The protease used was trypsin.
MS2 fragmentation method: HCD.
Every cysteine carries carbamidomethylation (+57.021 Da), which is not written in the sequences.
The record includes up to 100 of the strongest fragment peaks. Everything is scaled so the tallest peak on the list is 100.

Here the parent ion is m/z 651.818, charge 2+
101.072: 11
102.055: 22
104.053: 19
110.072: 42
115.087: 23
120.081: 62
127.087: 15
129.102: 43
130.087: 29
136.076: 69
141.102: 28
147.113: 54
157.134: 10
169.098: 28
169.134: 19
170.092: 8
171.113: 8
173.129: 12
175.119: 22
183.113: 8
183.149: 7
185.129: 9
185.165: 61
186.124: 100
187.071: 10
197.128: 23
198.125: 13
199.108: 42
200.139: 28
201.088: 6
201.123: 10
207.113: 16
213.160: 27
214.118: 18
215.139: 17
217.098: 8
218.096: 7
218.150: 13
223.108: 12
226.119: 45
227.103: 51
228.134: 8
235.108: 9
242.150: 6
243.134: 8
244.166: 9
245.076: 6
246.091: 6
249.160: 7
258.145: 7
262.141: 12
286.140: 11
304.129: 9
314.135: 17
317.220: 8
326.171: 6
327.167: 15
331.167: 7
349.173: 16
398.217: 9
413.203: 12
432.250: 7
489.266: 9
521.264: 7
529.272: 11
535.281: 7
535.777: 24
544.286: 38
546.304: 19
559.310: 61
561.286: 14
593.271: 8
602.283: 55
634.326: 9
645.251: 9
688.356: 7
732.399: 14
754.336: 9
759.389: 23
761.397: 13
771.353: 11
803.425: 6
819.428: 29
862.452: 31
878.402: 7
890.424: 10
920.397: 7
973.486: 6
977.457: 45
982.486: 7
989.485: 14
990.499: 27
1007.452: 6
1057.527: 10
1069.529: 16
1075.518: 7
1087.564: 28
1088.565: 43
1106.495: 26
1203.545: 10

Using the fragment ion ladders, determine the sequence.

Charge 2+ and m/z 651.818 put the neutral mass of the precursor at 1301.621 Da.

y series, read from the C-terminus, starting from water plus a proton (19.018):
y1 147.113: +128.095 = K
y2 262.141: +115.028 = D
y3 349.173: +87.032 = S
y5 559.310: +210.137 = perhaps L/I + P (order unknown)
y6 688.356: +129.046 = E
y7 759.389: +71.033 = A
y8 890.424: +131.035 = M
y9 977.457: +87.033 = S
y10 1106.495: +129.038 = E
y11 1203.545: +97.050 = P
Between the last y ion and the whole peptide (MH+): 99.08 = V

b ladder (N-terminus first), start = proton (1.007):
b2 197.128: +196.121 = perhaps P + V (order unknown)
b3 326.171: +129.043 = E
b4 413.203: +87.032 = S

Putting the steps together: VPESMAE[210.137]SDK. This is not a full sequence.

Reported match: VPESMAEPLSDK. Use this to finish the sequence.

210.137 = PL (calculated 210.137)
Its calculated mass is 1301.617 Da, and the precursor gives 1301.621.

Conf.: 99%
Explained peaks:
559.310	y5
602.283	y11++
147.113	y1
977.457	y9
129.102	y1-H2O
130.087	y1-NH3
1106.495	y10
197.128	b2
759.389	y7
102.055	immonium E
104.053	immonium M
169.134	a2
314.135	internal PES
349.173	y3
262.141	y2
413.203	b4
890.424	y8
1203.545	y11
645.251	internal PESMAE
593.271	y11-H2O++
688.356	y6
326.171	b3
Likely interfering peptide: NVPQTSIEDVAK, charge 2, m/z 650.84; its peaks: b2 214.118, y2 218.150, y3 317.220, y5 561.286, y8 862.452, y10 1087.564